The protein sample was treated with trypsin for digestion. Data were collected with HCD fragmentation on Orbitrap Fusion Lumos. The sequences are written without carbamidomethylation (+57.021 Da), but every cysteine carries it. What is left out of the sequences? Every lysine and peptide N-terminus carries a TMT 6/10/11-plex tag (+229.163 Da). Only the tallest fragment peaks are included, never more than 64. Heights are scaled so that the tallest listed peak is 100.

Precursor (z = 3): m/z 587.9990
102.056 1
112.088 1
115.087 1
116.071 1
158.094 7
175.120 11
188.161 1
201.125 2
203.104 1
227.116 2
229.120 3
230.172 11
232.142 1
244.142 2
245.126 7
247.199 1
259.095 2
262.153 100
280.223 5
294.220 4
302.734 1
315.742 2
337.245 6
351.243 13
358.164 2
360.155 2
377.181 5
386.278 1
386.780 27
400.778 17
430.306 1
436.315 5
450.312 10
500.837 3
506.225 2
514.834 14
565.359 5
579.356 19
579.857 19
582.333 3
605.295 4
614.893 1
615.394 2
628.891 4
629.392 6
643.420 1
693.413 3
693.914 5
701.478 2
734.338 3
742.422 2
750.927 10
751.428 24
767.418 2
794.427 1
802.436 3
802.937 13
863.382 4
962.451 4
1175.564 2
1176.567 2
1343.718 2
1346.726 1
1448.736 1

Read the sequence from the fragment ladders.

Precursor m/z = 587.9990, charge = 3+, neutral mass = 1760.975 Da.

Stepping through the y ions from the C-terminus, beginning from water plus a proton (19.018):
y1 175.120: +156.102 = R
y2 262.153: +87.033 = S
y3 377.181: +115.028 = D
y4 506.225: +129.044 = E
y5 605.295: +99.070 = V
y6 734.338: +129.043 = E
y7 863.382: +129.044 = E
y8 962.451: +99.069 = V
y10 1175.564: +213.113 = possibly G + R, or N + V
Step from the final y ion to the whole peptide (MH+): 586.42 = K(+229.16) with the terminal +229.16

That gives K(213.113 Da)VEEVEDSR; these steps do not settle the rest.

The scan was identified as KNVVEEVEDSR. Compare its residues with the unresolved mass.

Gap 213.113 -> NV (213.111)
Its calculated mass is 1760.967 Da, and the precursor gives 1760.975.

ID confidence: high
Peak assignments:
- 262.153: y2
- 579.857: b6++ isotope
- 579.356: b6++
- 400.778: b3++
- 514.834: b5++
- 351.243: b2++
- 175.120: y1
- 230.172: whole tag
- 450.312: b4++
- 750.927: b9++
- 245.126: y2-NH3
- 158.094: y1-NH3
- 629.392: b7++ isotope
- 377.181: y3
- 628.891: b7++
- 863.382: y7
- 962.451: y8
- 294.220: b1++
- 605.295: y5
- 734.338: y6
- 693.413: b8++
- 229.120: int VE
- 244.142: y2-H2O
- 201.125: int VE-CO
- 259.095: int EE
- 1176.567: y10 isotope
- 358.164: int VEE
- 1175.564: y10
- 360.155: y3-NH3
- 701.478: b2
- 506.225: y4
- 112.088: R-NH3 immonium
- 102.056: E immonium